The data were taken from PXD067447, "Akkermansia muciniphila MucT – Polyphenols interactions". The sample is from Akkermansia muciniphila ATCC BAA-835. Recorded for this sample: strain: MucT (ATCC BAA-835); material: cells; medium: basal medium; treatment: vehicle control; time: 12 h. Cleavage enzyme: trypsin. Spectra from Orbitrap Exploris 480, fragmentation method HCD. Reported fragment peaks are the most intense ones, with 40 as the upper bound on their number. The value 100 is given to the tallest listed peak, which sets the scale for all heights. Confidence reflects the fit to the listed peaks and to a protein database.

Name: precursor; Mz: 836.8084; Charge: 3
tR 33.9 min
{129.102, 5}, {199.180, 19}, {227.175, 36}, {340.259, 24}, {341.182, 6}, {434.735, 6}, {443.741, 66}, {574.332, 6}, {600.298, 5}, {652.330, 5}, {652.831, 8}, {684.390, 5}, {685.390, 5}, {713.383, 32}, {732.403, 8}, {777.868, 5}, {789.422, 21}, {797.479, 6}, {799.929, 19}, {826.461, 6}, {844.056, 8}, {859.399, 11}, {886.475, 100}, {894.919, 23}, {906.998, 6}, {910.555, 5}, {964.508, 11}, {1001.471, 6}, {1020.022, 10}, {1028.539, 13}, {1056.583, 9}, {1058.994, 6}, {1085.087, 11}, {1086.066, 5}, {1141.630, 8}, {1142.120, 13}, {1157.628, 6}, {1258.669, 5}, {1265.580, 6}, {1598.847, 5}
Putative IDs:
1. ILLLQDTLPDKTTGLPGGTGSAIAR - 99%
Calculated monoisotopic mass: 2507.3959 Da
Share of listed intensity explained: 74%
Source protein: Uncharacterized protein (Amuc_1717, B2UMH9)
Taxon: Akkermansia muciniphila
Measured neutral mass: 2507.403 Da
Order not fixed by the main ion series: P9-K11, G14-L15, G18-T19, G20-R25
Ion assignments:
  199.180 a2+
  227.175 b2+
  340.259 b3+
  341.182 PDK internal
  434.735 y10-H2O++
  443.741 y10++
  574.332 y6+
  600.298 PDKTTG internal
  732.403 y8+
  789.422 y9+
  797.479 b7+
  799.929 y17++
  886.475 y10+
  906.998 y19++
  910.555 b8+
  964.508 y20++
  1020.022 y21-NH3++
  1028.539 y21++
  1056.583 y12+
  1085.087 y22++
  1141.630 y23++
  1157.628 y13+
  1258.669 y14+
  1598.847 y17+